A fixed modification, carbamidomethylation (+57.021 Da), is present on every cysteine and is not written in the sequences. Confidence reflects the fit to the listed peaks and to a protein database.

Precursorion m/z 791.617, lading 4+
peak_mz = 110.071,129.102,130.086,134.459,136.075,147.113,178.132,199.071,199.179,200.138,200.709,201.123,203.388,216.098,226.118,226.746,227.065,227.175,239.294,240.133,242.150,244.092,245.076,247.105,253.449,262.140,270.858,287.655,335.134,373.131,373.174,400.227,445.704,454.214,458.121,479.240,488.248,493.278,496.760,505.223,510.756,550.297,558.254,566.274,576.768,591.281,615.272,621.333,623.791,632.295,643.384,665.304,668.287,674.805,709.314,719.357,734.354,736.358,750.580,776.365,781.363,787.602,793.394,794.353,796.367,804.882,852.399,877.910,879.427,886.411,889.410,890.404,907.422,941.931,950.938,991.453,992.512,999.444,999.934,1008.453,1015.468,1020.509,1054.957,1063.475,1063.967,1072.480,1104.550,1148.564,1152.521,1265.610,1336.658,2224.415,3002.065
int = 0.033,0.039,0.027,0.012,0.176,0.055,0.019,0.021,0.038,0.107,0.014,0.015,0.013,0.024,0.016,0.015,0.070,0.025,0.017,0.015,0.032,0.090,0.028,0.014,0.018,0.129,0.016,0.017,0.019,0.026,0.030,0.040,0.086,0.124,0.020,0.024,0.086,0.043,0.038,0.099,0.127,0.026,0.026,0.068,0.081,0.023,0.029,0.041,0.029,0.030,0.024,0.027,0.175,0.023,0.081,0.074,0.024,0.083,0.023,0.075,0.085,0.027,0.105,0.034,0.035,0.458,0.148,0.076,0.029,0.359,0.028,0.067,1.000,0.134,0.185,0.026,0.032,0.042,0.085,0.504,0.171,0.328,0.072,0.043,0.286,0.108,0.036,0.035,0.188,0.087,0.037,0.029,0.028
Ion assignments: y1 +K at 147.113 | y2 +D at 262.140 | y4 +NE at 505.223 | y5 +Y at 668.287 | y6 +I at 781.363 | y7 +A at 852.399 | y8 +Y at 1015.468 | y9 +H at 1152.521 | y9(2+) at 576.768 | y10 +L at 1265.610 | y11 +A at 1336.658 | y12(2+) +T at 719.357 | y13(2+) +N at 776.365 | y14(2+) +G at 804.882 | y15(2+) +Y at 886.411 | y15(3+) at 591.281 | y16(2+) +E at 950.938 | y17(2+) +D at 1008.453 | y18(2+) +Q at 1072.480 | b2 +LL at 227.175 | b4 +EH at 493.278 | b5 +G at 550.297 | b6 +A at 621.333 | b7 +D at 736.358 | b9 +GN at 907.422 | b9(2+) at 454.214 | b10 +I at 1020.509 | b10(2+) at 510.756 | b11 +Q at 1148.564 | b12(2+) +D at 632.295 | y1-H2O at 129.102 | y1-NH3 at 130.086 | y3-H2O at 373.174 | y14-NH3(2+) at 796.367 | y15-NH3(2+) at 877.910 | y16-H2O(2+) at 941.931 | y17-H2O(2+) at 999.444 | y17-NH3(2+) at 999.934 | y18-H2O(2+) at 1063.475 | y18-NH3(2+) at 1063.967 | b9-H2O at 889.410 | b9-NH3 at 890.404 | b9-NH3(2+) at 445.704 | b11-NH3(2+) at 566.274 | b12-NH3(2+) at 623.791 | a2 at 199.179 | a9 at 879.427 | a10 at 992.512 | internal NT at 216.098 | internal DE-H2O at 227.065 | internal IQ at 242.150 | internal QD at 244.092 | internal DE at 245.076 | internal YGN at 335.134 | internal QDE at 373.131 | immonium H at 110.071 | immonium Y at 136.075
Best match: LLEHGADGNIQDEYGNTALHYAIYNEDK - 99%
Mods: none
Molecular formula: C138H203N37O49
Explained intensity: 85%
Order taken from the database: E3-H4, G8-N9, N25-E26

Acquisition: Source species: Homo sapiens. The experiment used HCD for fragmentation.